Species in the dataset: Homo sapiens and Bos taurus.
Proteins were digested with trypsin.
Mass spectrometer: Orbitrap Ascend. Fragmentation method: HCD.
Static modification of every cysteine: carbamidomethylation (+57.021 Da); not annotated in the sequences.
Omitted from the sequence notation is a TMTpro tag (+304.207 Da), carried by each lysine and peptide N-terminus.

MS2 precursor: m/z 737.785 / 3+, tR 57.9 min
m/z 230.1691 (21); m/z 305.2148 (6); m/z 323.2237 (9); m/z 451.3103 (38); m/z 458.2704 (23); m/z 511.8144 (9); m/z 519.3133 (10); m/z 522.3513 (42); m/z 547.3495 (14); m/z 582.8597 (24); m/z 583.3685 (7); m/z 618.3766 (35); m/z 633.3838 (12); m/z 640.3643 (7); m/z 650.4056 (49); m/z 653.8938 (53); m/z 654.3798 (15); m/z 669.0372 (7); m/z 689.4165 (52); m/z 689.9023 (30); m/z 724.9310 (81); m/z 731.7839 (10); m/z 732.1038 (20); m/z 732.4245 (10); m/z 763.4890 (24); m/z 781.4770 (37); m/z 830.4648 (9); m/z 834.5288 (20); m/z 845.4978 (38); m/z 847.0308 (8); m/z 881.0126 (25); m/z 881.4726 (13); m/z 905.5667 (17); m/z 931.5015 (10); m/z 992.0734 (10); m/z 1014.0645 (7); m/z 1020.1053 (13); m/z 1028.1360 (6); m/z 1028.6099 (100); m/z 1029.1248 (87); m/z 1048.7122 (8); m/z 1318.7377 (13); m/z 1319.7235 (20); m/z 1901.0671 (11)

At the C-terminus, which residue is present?
It is lysine (K).

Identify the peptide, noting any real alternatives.
VDKAAAAAAALQAK, probability 99%

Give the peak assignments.
- y1+, 451.3103
- b4++, 511.8144
- b2+, 519.3133
- y2+, 522.3513
- b5++, 547.3495
- b6++, 582.8597
- b7++, 618.3766
- y3-NH3+, 633.3838
- y3+, 650.4056
- b8++, 653.8938
- b9++, 689.4165
- b10++, 724.9310
- p-H2O+++, 731.7839
- p-NH3+++, 732.1038
- y4+, 763.4890
- b11++, 781.4770
- y5+, 834.5288
- b12++, 845.4978
- y12++, 847.0308
- b13++, 881.0126
- y6+, 905.5667

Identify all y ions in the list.
y1, y2, y3, y4, y5, y6 and y12.

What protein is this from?
Large ribosomal subunit protein uL4 (RPL4, P36578, Homo sapiens), residues 351 to 364.

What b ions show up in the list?
b2, b4, b5, b6, b7, b8, b9, b10, b11, b12 and b13.

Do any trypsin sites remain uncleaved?
1 in total, after K3.